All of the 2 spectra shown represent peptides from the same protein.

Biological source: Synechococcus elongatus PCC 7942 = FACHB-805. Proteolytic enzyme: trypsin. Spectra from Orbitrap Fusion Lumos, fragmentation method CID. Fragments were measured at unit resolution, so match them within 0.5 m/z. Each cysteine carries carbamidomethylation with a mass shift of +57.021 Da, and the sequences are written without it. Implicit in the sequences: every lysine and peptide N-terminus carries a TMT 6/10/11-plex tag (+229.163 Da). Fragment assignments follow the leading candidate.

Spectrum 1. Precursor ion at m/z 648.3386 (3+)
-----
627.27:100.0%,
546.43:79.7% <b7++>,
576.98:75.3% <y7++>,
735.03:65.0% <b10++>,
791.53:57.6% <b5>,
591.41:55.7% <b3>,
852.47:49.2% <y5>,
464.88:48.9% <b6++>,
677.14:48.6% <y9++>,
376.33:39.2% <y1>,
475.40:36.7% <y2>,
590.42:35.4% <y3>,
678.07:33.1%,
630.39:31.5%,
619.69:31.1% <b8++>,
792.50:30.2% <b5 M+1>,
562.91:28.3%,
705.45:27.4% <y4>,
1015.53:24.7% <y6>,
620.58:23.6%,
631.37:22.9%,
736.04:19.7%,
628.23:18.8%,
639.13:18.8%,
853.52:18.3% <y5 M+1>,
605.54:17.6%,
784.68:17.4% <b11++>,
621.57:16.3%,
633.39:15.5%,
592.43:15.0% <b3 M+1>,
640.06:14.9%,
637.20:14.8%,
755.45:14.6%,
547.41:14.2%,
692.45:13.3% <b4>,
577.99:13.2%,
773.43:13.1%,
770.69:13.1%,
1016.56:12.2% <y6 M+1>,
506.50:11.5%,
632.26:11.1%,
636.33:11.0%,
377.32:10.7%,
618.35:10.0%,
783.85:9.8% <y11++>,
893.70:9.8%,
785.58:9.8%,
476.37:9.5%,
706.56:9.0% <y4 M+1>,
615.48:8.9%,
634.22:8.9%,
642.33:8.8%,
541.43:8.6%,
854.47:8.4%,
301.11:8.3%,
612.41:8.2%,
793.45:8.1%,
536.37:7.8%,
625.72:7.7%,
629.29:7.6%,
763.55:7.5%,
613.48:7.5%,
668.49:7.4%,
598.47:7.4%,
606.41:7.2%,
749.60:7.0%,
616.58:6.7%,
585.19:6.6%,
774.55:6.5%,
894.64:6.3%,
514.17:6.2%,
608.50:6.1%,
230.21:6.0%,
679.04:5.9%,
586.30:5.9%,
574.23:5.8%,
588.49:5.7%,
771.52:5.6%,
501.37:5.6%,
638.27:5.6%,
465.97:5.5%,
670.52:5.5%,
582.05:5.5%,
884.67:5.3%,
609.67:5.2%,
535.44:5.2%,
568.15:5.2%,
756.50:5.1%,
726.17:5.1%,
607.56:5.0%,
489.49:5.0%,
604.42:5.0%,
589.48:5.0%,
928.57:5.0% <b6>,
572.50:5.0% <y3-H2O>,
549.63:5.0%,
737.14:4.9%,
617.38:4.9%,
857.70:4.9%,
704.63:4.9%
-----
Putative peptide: FVDTVHM[+31.9898]FDDVK (0.90)

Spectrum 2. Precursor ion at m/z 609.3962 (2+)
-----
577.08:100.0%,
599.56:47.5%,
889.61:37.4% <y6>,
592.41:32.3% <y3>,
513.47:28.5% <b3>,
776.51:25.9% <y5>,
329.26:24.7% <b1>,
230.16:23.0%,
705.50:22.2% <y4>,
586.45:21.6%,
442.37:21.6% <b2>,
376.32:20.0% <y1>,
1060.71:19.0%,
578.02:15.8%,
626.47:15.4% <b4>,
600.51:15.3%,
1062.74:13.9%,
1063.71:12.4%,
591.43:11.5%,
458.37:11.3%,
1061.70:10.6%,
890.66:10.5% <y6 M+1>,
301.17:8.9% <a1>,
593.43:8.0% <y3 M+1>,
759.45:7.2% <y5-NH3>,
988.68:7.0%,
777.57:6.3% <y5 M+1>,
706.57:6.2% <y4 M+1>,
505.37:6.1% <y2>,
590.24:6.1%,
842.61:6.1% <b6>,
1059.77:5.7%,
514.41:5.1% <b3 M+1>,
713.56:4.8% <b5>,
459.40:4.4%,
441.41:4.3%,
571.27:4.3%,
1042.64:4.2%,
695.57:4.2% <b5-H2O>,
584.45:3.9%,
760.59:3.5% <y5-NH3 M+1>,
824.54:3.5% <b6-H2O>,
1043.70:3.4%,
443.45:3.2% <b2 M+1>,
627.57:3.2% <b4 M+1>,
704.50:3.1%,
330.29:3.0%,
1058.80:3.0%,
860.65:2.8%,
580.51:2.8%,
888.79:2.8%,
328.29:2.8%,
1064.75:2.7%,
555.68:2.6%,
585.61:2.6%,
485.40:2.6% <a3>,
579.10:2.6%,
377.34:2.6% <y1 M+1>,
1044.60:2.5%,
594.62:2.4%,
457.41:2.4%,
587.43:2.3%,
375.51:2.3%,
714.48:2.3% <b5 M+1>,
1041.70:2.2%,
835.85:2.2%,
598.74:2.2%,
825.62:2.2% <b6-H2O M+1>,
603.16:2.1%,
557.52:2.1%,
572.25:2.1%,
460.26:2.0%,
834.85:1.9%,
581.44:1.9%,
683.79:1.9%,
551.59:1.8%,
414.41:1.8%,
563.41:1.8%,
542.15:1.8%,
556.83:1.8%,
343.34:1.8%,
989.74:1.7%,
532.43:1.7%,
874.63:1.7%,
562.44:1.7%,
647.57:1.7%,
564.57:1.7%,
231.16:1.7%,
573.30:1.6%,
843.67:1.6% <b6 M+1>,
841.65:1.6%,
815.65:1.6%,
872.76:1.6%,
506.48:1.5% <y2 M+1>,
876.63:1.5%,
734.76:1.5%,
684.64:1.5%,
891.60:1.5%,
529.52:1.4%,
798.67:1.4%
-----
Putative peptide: VLAISEK (0.99)

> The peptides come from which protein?
D-fructose 1,6-bisphosphatase class 2/sedoheptulose 1,7-bisphosphatase (Synpcc7942_0505, Q31QY2).

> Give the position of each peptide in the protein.
VLAISEK (115-121), FVDTVHMFDDVK (329-340).

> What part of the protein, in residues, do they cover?
19 out of 345 residues (6%).